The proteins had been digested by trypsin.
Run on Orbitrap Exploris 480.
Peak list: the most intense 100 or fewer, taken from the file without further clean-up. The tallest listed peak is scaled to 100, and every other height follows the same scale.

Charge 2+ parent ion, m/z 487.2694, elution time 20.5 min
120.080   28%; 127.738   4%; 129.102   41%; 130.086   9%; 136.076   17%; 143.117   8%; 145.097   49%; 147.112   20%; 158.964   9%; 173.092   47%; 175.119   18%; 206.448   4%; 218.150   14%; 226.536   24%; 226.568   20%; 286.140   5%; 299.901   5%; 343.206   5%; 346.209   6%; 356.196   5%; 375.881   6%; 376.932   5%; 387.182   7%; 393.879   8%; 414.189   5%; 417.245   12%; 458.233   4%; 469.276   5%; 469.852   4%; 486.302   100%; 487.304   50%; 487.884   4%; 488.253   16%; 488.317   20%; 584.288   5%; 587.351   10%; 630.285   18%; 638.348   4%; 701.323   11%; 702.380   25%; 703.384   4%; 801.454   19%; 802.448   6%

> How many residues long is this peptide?
Residue count: 11.

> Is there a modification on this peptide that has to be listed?
Negative.

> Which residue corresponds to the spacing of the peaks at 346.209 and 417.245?
Here the gap is 71.036, a match for alanine (A) with its residue mass of 71.037.

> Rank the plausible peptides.
- TAVDVAAGAAK - 99%

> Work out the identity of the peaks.
145.10,a2
173.09,b2
129.10,y1-H2O
702.38,y8
147.11,y1
801.45,y9
218.15,y2
417.25,y5
587.35,y7
130.09,y1-NH3
387.18,b4
346.21,y4
286.14,int AVD
703.38,y8 isotope

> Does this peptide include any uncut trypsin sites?
No, none.

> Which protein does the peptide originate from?
Uncharacterized protein (FOMPIDRAFT_1025452, S8DUL2, Fomitopsis schrenkii), residues 221 to 231.

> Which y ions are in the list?
y1, y2, y4, y5, y7, y8 and y9.

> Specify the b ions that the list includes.
b2 and b4.